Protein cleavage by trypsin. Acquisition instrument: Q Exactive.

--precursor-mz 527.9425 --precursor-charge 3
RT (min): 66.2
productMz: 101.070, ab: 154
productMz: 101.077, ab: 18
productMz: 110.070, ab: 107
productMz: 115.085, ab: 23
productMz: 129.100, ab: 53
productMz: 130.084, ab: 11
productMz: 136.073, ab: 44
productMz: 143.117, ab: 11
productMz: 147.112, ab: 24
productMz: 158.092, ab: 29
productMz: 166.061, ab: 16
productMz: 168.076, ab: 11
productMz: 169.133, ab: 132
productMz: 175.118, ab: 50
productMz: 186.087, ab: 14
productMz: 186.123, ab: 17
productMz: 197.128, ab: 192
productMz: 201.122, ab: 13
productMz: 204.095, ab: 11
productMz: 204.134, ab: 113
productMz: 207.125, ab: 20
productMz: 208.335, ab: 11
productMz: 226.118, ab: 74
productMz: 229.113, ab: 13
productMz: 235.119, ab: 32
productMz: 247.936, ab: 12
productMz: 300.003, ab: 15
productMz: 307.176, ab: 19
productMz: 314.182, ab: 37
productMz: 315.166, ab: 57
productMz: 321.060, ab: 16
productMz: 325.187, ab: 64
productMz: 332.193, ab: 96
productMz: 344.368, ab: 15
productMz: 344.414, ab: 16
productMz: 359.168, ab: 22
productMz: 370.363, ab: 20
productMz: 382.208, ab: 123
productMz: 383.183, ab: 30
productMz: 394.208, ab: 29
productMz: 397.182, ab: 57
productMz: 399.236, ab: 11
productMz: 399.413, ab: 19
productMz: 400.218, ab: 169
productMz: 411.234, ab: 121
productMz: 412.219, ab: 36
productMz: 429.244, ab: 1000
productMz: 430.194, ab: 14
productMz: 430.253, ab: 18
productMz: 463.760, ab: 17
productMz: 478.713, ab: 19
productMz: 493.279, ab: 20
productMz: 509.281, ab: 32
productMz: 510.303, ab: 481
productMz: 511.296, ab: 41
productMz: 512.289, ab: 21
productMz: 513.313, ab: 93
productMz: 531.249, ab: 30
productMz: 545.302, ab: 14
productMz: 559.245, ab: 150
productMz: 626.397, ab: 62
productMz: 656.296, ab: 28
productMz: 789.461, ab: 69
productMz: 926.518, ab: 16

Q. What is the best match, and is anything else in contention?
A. RSDAEPHYLPQLR
Assignment confidence: 0.99

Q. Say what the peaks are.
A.
101.070,immonium Q
559.245,b5+
110.070,immonium H
513.313,y4+
789.461,y6+
626.397,y5+
397.182,b7++
175.118,y1+
136.073,immonium Y
531.249,a5+
158.092,y1-NH3+
656.296,b6+
359.168,b3+
512.289,y8++
478.713,b8++
463.760,y7++
926.518,y7+
399.236,y3-NH3+

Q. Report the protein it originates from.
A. Cell division topological specificity factor (minE, P0A736, Escherichia coli), residues 31 to 43.

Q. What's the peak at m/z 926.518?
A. The peak at m/z 926.518 comes from y7+, that is, the last 7 residues (HYLPQLR), charge 1+.